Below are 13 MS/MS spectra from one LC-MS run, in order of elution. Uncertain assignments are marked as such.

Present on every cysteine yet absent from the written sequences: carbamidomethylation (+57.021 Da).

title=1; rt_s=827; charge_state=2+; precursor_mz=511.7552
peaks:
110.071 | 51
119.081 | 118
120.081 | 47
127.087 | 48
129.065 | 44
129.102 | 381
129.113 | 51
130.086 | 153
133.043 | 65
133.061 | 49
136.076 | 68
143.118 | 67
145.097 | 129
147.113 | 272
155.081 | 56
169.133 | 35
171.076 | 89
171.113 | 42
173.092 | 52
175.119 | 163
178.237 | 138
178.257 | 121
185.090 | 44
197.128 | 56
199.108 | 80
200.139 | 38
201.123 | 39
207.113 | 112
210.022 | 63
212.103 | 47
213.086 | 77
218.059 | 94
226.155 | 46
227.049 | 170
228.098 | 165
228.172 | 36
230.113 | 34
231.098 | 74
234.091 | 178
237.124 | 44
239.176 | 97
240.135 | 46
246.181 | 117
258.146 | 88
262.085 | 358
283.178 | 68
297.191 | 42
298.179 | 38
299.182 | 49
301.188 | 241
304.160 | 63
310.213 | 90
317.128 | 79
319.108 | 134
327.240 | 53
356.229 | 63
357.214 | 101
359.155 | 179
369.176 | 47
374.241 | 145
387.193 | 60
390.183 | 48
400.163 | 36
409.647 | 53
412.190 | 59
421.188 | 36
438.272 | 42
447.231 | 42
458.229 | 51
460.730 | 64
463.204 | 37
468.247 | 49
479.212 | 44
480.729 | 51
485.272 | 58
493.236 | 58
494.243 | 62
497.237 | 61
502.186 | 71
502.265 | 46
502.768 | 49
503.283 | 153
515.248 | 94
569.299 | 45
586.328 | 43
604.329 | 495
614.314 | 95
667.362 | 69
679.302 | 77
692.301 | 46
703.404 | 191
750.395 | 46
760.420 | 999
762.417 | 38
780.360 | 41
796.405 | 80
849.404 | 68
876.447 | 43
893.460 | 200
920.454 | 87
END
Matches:
1) TCGVTEQVK at M+1 - 0.99
Modifications: only the fixed ones
Elemental formula: C41H72N12O16S
Explained peaks: y1-H2O at 129.102; y1-NH3 at 130.086; imm C(cam) at 133.043; y1 at 147.113; y2-H2O at 228.172; a2 at 234.091; int GVT-H2O at 240.135; y2 at 246.181; int GVT at 258.146; b2 at 262.085; int CGV at 317.128; b3 at 319.108; y3-H2O at 356.229; y3-NH3 at 357.214; int TEQ at 359.155; y3 at 374.241; b4-H2O at 400.163; int VTEQ at 458.229; y8 2+ at 460.730; y4-H2O at 485.272; y4 at 503.283; y5-H2O at 586.328; y5 at 604.329; y6 at 703.404; y7 at 760.420; y8 at 920.454

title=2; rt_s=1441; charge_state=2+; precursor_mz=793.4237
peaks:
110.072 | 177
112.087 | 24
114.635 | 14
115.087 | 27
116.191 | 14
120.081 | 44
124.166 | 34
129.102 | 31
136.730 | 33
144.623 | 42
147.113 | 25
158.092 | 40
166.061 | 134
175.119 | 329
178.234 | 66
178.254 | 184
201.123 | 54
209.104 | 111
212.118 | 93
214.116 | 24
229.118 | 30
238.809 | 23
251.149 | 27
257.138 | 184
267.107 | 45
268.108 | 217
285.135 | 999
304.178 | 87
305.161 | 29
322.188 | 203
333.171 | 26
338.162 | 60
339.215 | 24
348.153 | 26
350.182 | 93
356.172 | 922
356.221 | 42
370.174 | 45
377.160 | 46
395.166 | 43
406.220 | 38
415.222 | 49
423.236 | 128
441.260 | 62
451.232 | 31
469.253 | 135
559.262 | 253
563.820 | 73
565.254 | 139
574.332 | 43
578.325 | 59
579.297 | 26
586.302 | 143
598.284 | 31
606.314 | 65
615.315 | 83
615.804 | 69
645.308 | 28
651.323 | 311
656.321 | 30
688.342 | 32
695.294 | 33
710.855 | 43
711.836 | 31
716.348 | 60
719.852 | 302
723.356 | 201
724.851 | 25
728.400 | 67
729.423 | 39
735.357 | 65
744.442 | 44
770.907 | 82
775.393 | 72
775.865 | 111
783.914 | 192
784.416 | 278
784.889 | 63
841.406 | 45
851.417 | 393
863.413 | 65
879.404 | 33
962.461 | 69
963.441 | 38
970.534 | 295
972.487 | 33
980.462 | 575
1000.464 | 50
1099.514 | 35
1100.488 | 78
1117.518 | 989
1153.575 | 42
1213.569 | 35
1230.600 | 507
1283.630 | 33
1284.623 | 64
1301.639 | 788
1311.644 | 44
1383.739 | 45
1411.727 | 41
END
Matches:
1) EVTERPEAVAAGTVR at M+1 - 0.90
Modifications: none
Elemental formula: C66H113N21O24
Explained peaks: imm R-NH3 at 112.087; y1-NH3 at 158.092; y1 at 175.119; a2 at 201.123; b2 at 229.118; y11 2+ at 563.820; y6 at 574.332; b5-NH3 at 598.284; b5 at 615.315; b13 2+ at 656.321; y14 2+ at 728.400; y8 at 744.442; prec-H2O 2+ at 783.914; prec-NH3 2+ at 784.416; b7 at 841.406; y10 at 970.534; b11 at 1153.575; b13 at 1311.644

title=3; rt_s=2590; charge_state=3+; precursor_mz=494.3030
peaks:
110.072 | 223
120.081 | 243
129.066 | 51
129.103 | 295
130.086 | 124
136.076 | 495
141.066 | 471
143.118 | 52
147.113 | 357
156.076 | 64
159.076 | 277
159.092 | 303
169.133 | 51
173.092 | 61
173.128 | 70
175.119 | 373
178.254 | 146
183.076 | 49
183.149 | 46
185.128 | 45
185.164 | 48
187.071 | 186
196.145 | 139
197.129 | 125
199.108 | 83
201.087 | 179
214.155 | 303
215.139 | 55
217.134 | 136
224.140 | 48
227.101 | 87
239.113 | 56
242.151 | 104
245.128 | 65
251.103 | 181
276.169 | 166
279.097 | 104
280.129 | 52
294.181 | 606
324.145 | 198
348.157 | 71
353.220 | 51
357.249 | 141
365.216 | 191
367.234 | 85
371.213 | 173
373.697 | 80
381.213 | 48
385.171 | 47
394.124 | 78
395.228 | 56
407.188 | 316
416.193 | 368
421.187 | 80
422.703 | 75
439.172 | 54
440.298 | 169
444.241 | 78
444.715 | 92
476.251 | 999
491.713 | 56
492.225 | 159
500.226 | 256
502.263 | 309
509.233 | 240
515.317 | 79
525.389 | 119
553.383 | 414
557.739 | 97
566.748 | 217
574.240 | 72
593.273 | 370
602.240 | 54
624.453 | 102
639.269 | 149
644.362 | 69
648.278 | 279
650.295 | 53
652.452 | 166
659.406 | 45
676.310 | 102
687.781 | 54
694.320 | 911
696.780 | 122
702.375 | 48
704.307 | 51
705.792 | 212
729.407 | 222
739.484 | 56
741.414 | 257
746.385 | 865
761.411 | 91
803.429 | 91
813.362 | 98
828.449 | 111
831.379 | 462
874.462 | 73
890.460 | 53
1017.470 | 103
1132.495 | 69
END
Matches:
1) RIVAIVSPESAPIK at M+1 - 0.90
Modifications: none
Elemental formula: C67H118N18O19
Explained peaks: y1-H2O at 129.103; y1-NH3 at 130.086; y1 at 147.113; y3 at 357.249; y7 2+ at 371.213; b4 at 440.298; y5 at 515.317; a5 at 525.389; b5 at 553.383; a6 at 624.453; y6 at 644.362; b6 at 652.452; b7 at 739.484; y7 at 741.414; y8 at 828.449

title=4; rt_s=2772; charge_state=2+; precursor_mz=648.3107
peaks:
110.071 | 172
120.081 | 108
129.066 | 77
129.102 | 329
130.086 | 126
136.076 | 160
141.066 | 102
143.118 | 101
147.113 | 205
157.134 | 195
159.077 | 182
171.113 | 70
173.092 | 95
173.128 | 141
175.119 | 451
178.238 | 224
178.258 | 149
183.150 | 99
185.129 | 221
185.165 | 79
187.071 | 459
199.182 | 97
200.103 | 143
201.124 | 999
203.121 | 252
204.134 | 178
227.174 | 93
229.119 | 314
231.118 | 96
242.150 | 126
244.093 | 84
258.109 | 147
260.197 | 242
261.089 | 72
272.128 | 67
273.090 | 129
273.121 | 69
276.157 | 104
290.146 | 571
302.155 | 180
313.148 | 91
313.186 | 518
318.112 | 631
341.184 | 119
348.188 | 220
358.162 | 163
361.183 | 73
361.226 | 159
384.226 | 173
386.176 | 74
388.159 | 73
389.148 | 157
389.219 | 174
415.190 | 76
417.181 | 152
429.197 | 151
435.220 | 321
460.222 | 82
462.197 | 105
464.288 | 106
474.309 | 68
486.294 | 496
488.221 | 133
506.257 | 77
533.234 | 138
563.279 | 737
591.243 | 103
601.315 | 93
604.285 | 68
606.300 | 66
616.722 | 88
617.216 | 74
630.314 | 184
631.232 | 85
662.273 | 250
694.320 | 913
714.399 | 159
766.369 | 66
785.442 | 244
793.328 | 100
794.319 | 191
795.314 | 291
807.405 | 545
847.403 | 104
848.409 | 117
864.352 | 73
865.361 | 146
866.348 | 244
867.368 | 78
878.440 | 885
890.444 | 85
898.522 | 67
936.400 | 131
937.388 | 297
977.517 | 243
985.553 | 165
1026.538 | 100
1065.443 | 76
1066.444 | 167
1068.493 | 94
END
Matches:
1) GEMVAIMGASGSGK at M+1 - 0.99
Modifications: none
Elemental formula: C52H91N15O19S2
Explained peaks: y1-H2O at 129.102; y1-NH3 at 130.086; y1 at 147.113; a2 at 159.077; b2 at 187.071; y2 at 204.134; int GASG at 273.121; int MVA at 302.155; b3 at 318.112; y4 at 348.188; b4 at 417.181; y5 at 435.220; a5 at 460.222; b5 at 488.221; y6 at 506.257; y7 at 563.279; y8 at 694.320; y9 at 807.405; y10 at 878.440; y11 at 977.517

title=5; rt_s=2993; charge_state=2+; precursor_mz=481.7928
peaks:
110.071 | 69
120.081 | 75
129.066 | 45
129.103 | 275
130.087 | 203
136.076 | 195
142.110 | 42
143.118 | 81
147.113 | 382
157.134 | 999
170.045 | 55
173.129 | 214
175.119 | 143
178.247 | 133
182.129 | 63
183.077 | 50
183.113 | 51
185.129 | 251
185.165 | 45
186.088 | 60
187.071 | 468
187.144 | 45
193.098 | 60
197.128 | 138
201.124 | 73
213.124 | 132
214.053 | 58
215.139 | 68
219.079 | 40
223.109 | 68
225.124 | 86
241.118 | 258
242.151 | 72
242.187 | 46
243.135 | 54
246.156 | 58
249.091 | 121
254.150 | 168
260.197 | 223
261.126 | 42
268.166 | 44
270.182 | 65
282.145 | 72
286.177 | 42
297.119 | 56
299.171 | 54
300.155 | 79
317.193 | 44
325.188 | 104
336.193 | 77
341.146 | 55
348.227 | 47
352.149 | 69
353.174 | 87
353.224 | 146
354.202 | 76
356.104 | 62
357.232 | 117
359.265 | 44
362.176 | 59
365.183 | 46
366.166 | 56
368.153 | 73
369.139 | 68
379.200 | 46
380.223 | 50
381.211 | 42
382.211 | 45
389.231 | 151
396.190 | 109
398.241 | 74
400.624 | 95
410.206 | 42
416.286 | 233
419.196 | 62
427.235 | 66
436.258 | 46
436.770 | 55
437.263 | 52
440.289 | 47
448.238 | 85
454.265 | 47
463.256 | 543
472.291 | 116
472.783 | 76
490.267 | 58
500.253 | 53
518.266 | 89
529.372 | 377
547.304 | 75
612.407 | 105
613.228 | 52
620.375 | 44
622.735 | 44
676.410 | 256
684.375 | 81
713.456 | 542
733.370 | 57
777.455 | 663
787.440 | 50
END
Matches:
1) ALTM[Oxidation]LGVLK at M+1 - 0.99
Modifications: oxidation on M4
Elemental formula: C43H80N10O12S
Explained peaks: y1-H2O at 129.103; y1-NH3 at 130.087; y1 at 147.113; a2 at 157.134; b2 at 185.129; y2-H2O at 242.187; y2 at 260.197; b3-H2O at 268.166; int LGV at 270.182; b3 at 286.177; y7-CH4SO 2+ at 357.232; y3 at 359.265; int LTM[Oxidation] at 362.176; y7-H2O 2+ at 380.223; y7 2+ at 389.231; y4 at 416.286; int TM[Oxidation]LG at 419.196; y8-H2O 2+ at 436.770; y8-NH3 2+ at 437.263; prec-H2O 2+ at 472.291; prec-NH3 2+ at 472.783; y5 at 529.372; y6-CH4SO at 612.407; y6 at 676.410; b7-H2O at 684.375; y7-CH4SO at 713.456; y7 at 777.455

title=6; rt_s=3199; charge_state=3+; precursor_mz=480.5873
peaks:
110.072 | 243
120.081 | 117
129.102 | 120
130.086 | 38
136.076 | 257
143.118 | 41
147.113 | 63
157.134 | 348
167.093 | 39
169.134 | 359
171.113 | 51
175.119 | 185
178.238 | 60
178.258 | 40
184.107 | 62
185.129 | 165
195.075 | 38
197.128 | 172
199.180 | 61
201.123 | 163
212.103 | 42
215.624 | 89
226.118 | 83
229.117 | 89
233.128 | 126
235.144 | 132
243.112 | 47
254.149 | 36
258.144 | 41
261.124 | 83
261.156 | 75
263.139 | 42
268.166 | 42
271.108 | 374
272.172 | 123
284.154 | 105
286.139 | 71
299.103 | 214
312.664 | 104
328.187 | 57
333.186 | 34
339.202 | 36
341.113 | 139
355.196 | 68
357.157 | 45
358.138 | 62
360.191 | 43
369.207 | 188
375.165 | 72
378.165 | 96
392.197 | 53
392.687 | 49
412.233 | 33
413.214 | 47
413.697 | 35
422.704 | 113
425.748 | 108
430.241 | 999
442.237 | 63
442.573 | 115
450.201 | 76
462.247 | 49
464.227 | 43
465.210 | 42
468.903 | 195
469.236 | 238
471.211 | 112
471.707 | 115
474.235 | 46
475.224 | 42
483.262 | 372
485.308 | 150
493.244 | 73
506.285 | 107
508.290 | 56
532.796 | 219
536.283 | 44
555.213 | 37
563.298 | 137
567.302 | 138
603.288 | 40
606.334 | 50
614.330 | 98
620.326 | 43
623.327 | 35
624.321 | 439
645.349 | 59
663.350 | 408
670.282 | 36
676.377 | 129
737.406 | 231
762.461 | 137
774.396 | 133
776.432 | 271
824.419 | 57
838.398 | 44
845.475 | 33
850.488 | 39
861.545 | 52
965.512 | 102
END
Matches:
1) NPYVDILGHPTGR at M+1 - 0.99
Modifications: none
Elemental formula: C64H99N19O19
Explained peaks: imm H at 110.072; imm Y at 136.076; y1 at 175.119; a2 at 184.107; b2-NH3 at 195.075; b2 at 212.103; y4 2+ at 215.624; y5 2+ at 284.154; y6 2+ at 312.664; int VDI at 328.187; y3 at 333.186; b3-H2O at 357.157; b3-NH3 at 358.138; int PYV at 360.191; y7 2+ at 369.207; b3 at 375.165; int YVD at 378.165; y4-H2O at 412.233; y4-NH3 at 413.214; y8 2+ at 425.748; y4 at 430.241; y12 3+ at 442.237; y12 3+ M+1 at 442.573; b4 at 474.235; y9 2+ at 483.262; y10 2+ at 532.796; y5 at 567.302; y11 2+ at 614.330; y6 at 624.321; y7 at 737.406; y8 at 850.488; y9 at 965.512

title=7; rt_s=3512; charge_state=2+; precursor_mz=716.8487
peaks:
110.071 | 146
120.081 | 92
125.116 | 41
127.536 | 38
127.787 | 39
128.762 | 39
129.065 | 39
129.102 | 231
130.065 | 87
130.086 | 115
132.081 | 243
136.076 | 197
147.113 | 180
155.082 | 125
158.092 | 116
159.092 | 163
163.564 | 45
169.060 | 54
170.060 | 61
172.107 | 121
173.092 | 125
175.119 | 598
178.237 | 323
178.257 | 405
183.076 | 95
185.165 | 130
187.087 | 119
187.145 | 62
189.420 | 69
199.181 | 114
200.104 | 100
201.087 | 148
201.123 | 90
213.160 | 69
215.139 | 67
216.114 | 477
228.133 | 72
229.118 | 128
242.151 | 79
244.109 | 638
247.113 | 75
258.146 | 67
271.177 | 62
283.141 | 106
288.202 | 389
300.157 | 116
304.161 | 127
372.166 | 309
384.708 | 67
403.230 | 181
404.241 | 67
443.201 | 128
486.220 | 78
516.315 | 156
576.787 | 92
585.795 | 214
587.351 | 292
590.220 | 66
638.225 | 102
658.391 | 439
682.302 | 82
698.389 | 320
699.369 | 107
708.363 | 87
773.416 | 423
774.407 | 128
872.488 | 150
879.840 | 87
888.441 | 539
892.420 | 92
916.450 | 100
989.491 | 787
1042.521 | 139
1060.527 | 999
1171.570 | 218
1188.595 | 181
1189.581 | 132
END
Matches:
1) GWQATDDAALVER at M+1 - 0.99
Modifications: none
Elemental formula: C61H94N18O22
Explained peaks: int AT-H2O at 155.082; y1-NH3 at 158.092; imm W at 159.092; int QA-CO at 172.107; int AT at 173.092; y1 at 175.119; int LV-CO at 185.165; int QA at 200.104; int VE-CO at 201.123; int LV at 213.160; a2 at 216.114; int VE at 229.118; b2 at 244.109; y2 at 304.161; b3 at 372.166; y3 at 403.230; b4 at 443.201; y4 at 516.315; y11-H2O 2+ at 585.795; y5 at 587.351; y6 at 658.391; y7 at 773.416; y8 at 888.441; y9 at 989.491; y10-H2O at 1042.521; y10 at 1060.527; y11-NH3 at 1171.570; y11 at 1188.595

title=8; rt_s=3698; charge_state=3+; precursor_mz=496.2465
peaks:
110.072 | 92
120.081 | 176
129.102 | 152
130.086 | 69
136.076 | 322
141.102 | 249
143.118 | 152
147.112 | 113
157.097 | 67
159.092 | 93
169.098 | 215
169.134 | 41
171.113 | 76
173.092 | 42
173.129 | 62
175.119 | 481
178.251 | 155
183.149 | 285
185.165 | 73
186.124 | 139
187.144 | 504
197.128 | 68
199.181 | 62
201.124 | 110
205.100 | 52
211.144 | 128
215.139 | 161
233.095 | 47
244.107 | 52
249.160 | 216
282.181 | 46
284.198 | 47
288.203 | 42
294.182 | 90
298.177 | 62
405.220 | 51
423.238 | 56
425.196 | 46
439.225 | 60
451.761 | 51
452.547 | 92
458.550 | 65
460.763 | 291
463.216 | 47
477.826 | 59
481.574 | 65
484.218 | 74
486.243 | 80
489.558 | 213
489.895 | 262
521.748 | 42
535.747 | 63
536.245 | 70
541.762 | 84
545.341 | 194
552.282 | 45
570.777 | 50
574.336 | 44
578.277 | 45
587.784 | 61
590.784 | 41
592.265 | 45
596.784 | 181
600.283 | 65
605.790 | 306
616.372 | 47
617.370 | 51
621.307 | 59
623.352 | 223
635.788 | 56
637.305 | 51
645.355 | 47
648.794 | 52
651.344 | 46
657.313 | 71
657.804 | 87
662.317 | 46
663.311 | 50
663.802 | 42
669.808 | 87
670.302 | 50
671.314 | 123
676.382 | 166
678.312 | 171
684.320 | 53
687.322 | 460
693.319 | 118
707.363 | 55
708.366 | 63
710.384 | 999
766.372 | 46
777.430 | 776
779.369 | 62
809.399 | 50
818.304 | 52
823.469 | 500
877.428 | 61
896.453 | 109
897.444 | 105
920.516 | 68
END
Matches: no peptide assigned

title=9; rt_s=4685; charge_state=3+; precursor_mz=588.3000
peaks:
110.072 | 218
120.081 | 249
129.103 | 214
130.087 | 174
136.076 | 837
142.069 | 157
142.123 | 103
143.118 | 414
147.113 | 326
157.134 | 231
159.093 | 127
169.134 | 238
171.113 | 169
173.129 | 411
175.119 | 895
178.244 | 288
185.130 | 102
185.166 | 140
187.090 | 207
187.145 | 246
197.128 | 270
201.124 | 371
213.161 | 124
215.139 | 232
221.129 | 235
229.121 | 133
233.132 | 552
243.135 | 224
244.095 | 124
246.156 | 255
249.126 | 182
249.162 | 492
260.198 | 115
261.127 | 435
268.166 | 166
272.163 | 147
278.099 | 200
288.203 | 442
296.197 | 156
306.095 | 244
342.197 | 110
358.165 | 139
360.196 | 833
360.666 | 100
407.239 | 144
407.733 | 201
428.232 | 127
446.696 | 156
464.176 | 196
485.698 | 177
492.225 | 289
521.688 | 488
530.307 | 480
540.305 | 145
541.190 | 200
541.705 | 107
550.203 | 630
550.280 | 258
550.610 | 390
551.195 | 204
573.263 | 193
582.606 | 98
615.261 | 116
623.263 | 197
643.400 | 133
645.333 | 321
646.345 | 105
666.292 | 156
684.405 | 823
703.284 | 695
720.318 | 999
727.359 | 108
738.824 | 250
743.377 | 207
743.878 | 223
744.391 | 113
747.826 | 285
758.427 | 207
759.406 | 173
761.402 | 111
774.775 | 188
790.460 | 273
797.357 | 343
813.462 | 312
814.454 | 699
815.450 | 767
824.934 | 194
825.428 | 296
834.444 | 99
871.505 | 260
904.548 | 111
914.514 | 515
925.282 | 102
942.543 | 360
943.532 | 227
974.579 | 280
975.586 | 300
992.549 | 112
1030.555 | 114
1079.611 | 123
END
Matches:
1) LYN[Deamidated]EYHALIDGLANR - 0.60
2) LYNEYHALIDGLANR at M+1 - 0.25
A deamidated peptide is hard to tell from a heavier isotope of the unmodified one.
Explained peaks (first sequence): imm H at 110.072; imm Y at 136.076; y1 at 175.119; a2 at 249.162; y3 at 360.196; b7 2+ at 446.696; y5 at 530.307; y10 2+ at 540.305; y6 at 645.333; b5-H2O at 666.292; y13 2+ at 743.878; y7 at 758.427; y8 at 871.505; y9 at 942.543; y10 at 1079.611

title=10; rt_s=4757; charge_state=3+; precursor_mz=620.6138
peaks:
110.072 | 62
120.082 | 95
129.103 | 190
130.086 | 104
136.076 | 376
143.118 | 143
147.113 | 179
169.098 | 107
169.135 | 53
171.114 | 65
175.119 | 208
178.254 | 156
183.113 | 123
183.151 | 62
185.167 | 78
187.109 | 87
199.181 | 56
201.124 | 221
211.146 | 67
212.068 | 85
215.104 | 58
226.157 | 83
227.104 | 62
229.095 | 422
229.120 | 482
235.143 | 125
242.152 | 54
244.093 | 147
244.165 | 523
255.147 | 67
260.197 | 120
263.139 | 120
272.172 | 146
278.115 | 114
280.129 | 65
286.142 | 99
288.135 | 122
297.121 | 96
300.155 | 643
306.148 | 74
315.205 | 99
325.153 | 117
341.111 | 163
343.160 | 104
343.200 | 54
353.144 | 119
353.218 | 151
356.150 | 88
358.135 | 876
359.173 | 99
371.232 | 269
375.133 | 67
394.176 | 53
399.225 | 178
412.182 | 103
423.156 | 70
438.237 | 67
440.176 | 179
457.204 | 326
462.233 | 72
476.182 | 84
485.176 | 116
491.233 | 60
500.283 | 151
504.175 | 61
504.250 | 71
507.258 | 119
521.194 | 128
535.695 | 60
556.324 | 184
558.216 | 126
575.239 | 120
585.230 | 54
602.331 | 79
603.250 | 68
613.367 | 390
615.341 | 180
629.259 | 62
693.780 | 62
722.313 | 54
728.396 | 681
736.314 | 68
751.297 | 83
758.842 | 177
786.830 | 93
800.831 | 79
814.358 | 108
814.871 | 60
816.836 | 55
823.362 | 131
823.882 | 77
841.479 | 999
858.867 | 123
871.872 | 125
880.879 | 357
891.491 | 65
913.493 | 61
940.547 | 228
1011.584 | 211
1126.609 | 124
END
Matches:
1) VDEGNTVTDYLPEEIK with a calcium ion in place of two protons (+37.947 Da) (unlocalised) - 0.40
2) anything else - 0.60
Explained peaks: y1-H2O at 129.103; y1-NH3 at 130.086; imm Y at 136.076; y1 at 147.113; a2 at 187.109; b2 at 215.104; y2 at 260.197; y3-H2O at 371.232; y5 at 615.341; y13 2+ at 758.842; y14-H2O 2+ at 814.358; y14 2+ at 823.362; y15-H2O 2+ at 871.872; y15 2+ at 880.879; y7 at 891.491

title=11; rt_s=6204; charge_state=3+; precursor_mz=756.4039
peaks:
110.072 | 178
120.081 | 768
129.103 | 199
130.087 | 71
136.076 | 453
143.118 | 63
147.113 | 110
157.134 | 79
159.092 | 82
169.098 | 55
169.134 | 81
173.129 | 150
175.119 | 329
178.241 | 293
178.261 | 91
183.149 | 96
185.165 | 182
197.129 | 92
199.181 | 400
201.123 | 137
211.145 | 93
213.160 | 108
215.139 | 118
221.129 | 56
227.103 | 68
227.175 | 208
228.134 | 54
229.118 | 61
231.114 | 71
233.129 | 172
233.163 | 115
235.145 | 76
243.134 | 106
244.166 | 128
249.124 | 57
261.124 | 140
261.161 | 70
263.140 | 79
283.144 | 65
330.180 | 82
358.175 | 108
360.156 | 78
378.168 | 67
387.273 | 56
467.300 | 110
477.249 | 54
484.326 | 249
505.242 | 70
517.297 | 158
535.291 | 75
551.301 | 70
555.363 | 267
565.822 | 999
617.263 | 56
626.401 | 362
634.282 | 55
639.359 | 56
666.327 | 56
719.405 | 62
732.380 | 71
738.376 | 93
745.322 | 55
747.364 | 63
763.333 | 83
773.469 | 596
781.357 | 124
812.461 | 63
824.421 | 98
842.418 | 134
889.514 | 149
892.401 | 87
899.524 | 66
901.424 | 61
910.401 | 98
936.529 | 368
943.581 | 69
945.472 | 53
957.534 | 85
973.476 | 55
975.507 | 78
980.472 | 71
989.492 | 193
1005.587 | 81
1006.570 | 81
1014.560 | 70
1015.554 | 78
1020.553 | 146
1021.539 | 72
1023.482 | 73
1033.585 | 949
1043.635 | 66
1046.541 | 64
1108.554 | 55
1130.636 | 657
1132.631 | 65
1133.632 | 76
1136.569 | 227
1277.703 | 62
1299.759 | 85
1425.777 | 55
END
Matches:
1) ILEDDKQFFPPYFAAPLVR at M+1 - 0.99
Modifications: none
Elemental formula: C110H160N24O28
Protein's organism: Moorella thermoacetica
Explained peaks: imm F at 120.081; imm Y at 136.076; int AP at 169.098; y1 at 175.119; int PL-CO at 183.149; int LV-CO at 185.165; a2 at 199.181; int PL at 211.145; int LV at 213.160; int LE-CO at 215.139; b2 at 227.175; int PY-CO at 233.129; int LE at 243.134; int PY at 261.124; int PPY at 358.175; y3 at 387.273; y4-NH3 at 467.300; y4 at 484.326; int FPPY at 505.242; y9 2+ at 517.297; int KQFF at 551.301; y5 at 555.363; y10 2+ at 565.822; y6 at 626.401; y11 2+ at 639.359; b12-H2O 2+ at 738.376; b12 2+ at 747.364; y7 at 773.469; b7-H2O at 824.421; b7 at 842.418; y8 at 936.529; b8 at 989.492; y9 at 1033.585; b18 2+ at 1046.541; y10 at 1130.636; b9 at 1136.569; y11 at 1277.703

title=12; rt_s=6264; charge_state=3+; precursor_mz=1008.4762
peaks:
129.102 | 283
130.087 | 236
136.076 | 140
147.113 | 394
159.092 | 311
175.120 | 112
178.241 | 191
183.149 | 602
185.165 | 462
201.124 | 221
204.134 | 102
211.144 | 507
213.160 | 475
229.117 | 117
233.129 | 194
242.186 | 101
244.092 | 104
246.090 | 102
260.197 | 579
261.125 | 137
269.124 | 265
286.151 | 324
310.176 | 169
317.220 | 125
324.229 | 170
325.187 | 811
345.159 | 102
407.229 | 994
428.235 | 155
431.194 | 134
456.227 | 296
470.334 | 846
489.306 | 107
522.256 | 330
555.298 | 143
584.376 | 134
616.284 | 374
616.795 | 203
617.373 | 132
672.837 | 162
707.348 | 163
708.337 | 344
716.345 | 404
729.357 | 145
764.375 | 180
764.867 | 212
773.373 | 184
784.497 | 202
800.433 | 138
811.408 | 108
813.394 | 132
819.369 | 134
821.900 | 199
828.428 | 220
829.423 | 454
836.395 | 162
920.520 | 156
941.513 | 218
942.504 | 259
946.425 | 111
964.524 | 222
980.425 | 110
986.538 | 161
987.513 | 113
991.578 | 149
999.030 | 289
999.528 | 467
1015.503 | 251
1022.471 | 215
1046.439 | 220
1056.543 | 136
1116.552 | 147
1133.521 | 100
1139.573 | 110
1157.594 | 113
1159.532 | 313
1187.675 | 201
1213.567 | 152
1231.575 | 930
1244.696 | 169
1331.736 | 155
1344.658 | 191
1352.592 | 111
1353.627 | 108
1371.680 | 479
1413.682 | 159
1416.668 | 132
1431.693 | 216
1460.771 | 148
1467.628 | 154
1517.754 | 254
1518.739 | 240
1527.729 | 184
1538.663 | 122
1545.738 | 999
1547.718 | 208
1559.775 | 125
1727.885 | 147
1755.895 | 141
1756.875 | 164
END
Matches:
1) VLLYDSHIDTVDIADSDQWQWDPYK at M+1 - 0.99
Modifications: none
Elemental formula: C138H196N32O45
Explained peaks: y1-H2O at 129.102; y1-NH3 at 130.087; imm Y at 136.076; y1 at 147.113; imm W at 159.092; a2 at 185.165; b2 at 213.160; y2 at 310.176; y3 at 407.229; b4 at 489.306; y4 at 522.256; y5 at 708.337; a7 at 800.433; y6-NH3 at 819.369; b7 at 828.428; y6 at 836.395; b8 at 941.513; y7 at 1022.471; b9 at 1056.543; y8-NH3 at 1133.521; b10-H2O at 1139.573; b10 at 1157.594; y10 at 1352.592; b12 at 1371.680; y11 at 1467.628; y12 at 1538.663

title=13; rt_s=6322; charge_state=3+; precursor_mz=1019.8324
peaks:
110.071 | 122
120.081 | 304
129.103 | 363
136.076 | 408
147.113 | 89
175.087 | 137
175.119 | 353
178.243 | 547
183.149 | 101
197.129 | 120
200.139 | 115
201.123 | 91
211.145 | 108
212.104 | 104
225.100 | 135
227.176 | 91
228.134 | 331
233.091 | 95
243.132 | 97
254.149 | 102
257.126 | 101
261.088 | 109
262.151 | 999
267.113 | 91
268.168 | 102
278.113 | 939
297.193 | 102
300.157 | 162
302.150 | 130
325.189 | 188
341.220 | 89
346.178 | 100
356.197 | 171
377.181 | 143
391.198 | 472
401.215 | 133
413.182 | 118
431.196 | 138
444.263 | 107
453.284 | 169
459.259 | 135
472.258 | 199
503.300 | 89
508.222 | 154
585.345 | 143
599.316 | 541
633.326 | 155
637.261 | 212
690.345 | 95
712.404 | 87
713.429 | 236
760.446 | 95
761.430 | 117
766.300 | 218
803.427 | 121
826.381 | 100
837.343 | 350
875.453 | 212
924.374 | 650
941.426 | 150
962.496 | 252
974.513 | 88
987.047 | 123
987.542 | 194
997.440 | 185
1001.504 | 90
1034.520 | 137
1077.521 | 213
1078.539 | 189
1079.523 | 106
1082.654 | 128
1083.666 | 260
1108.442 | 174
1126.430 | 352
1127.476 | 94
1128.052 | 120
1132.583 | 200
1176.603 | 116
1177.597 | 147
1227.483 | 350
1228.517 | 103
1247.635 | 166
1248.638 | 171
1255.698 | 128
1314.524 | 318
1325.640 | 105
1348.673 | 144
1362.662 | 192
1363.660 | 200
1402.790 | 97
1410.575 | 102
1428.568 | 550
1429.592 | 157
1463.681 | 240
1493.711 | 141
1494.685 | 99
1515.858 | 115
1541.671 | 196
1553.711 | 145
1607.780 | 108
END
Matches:
1) YNLLEGIKPGGIFLLNSTWSAEEM[Oxidation]DSR at M+1 - 0.90
Modifications: oxidation on M24
Elemental formula: C136H210N34O44S
Explained peaks: imm F at 120.081; imm Y at 136.076; y1 at 175.119; int PGG at 212.104; int GGI at 228.134; b2-NH3 at 261.088; y2 at 262.151; b2 at 278.113; int LEG at 300.157; int PGGI at 325.189; int NLL at 341.220; y3 at 377.181; b3 at 391.198; int PGGIF at 472.258; b5 at 633.326; b6 at 690.345; b7 at 803.427; y9-H2O at 1108.442; y9 at 1126.430; y10 at 1227.483; b12 at 1255.698; y11 at 1314.524; b13 at 1402.790; y12-H2O at 1410.575; y12 at 1428.568; b14 at 1515.858; y13 at 1541.671

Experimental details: The sample comes from Moorella thermoacetica ATCC 39073. Experimental condition: strain: ATCC 39073. Digested with trypsin. Fragmentation: HCD; instrument: Orbitrap Fusion Lumos.